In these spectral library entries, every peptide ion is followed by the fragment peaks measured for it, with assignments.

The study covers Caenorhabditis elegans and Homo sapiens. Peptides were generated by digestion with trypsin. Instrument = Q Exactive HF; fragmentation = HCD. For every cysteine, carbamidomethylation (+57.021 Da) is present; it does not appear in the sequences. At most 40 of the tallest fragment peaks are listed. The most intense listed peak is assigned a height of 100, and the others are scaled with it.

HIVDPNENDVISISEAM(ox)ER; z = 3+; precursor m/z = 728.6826
(169.10,47);
(173.09,24);
(173.13,38) <internal IS-28>;
(175.12,62) <y1>;
(201.12,49) <internal IS>;
(207.11,42);
(216.10,22);
(219.15,26);
(223.16,29) <a2>;
(229.12,19);
(235.11,28);
(244.17,29);
(248.16,33);
(251.15,35) <b2>;
(282.18,23);
(306.16,36);
(334.15,50);
(368.16,20);
(395.23,63);
(465.25,74) <b4>;
(509.22,24) <b9-17^2+>;
(517.73,30) <b9^2+>;
(522.24,25) <y4>;
(643.34,37);
(655.34,100);
(674.31,53) <y6-64>;
(676.35,39) <b6>;
(738.31,73) <y6>;
(787.39,25) <y7-64>;
(805.39,40) <b7>;
(810.40,27);
(847.45,27);
(851.40,23) <y7>;
(874.43,74) <y8-64>;
(938.42,61) <y8>;
(974.97,29);
(987.52,45) <y9-64>;
(1034.46,73) <b9>;
(1051.51,41) <y9>;
(1133.53,43) <b10>
How sure: 99%